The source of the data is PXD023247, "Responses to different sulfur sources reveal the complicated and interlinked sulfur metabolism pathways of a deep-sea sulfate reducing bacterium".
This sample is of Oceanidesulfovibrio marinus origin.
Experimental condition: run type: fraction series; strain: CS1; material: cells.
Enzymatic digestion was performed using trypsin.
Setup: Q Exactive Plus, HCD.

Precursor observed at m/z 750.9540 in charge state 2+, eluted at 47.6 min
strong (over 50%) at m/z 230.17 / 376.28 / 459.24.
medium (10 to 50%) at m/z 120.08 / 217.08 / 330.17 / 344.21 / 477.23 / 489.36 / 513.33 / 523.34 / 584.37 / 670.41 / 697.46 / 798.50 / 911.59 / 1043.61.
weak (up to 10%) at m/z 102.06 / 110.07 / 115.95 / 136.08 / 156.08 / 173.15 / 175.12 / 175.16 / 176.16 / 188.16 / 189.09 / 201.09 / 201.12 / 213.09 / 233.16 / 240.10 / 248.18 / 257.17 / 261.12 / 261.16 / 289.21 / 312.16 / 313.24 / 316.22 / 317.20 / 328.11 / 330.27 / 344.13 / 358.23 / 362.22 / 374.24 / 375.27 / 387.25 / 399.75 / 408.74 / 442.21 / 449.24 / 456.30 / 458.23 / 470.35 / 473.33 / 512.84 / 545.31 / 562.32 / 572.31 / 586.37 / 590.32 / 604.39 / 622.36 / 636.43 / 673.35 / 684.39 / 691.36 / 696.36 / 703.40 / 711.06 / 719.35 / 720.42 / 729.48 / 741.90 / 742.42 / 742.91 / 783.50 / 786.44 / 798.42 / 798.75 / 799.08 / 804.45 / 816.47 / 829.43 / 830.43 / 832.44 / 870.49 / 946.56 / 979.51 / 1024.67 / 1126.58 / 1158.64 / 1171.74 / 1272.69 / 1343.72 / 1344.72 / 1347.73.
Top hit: SEIFLLTLAHK(tmt), high
Bond coverage: 9 of 10
Taxon: Oceanidesulfovibrio marinus
Measured neutral mass: 1499.893 Da
Order taken from the database: S1-E2
Interpreted peaks:
* 376.28 = y1
* 513.33 = y2
* 584.37 = y3
* 697.46 = y4
* 798.50 = y5
* 399.75 = y5^2+
* 911.59 = y6
* 456.30 = y6^2+
* 1024.67 = y7
* 512.84 = y7^2+
* 1171.74 = y8
* 586.37 = y8^2+
* 217.08 = b2
* 330.17 = b3
* 477.23 = b4
* 590.32 = b5
* 703.40 = b6
* 804.45 = b7
* 312.16 = b3-H2O
* 572.31 = b5-H2O
* 786.44 = b7-H2O
* 189.09 = a2
* 449.24 = a4
* 562.32 = a5
* 374.24 = int(IFL)
* 102.06 = Imm-E
* 110.07 = Imm-H
* 120.08 = Imm-F
* 230.17 = tag ion